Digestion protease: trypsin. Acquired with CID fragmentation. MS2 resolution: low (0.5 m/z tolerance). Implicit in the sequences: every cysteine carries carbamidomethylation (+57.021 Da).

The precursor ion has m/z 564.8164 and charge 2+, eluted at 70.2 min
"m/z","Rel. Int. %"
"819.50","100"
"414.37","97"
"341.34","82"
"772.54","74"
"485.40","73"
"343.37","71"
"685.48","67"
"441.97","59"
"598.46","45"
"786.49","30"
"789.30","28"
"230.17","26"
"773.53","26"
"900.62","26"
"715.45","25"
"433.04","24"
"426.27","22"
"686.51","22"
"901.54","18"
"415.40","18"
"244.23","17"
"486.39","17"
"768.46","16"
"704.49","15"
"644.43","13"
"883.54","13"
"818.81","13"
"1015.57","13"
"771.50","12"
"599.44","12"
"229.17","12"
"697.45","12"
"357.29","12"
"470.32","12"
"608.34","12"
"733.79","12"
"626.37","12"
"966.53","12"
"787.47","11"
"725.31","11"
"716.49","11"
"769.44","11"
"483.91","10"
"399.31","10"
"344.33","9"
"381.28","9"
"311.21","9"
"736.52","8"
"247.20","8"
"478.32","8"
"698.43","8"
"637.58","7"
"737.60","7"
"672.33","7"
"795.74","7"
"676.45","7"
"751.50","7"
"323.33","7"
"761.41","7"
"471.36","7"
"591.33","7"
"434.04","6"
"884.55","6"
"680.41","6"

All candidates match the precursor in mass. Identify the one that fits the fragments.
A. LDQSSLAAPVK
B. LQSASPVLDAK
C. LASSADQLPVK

Choose A, LDQSSLAAPVK. b and y ions matched in the spectrum: 14 for A, 1 for B and 4 for C.

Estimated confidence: secure, 99%
Peak identities: 229.17: b2, 343.37: y3, 357.29: b3, 414.37: y4, 415.40: y4 13C, 426.27: b4-H2O, 441.97: y9-H2O++, 485.40: y5, 486.39: y5 13C, 598.46: y6, 599.44: y6 13C, 626.37: b6-H2O, 644.43: b6, 685.48: y7, 686.51: y7 13C, 697.45: b7-H2O, 715.45: b7, 716.49: b7 13C, 768.46: b8-H2O, 772.54: y8, 773.53: y8 13C, 786.49: b8, 787.47: b8 13C, 883.54: b9, 884.55: b9 13C, 900.62: y9, 901.54: y9 13C, 1015.57: y10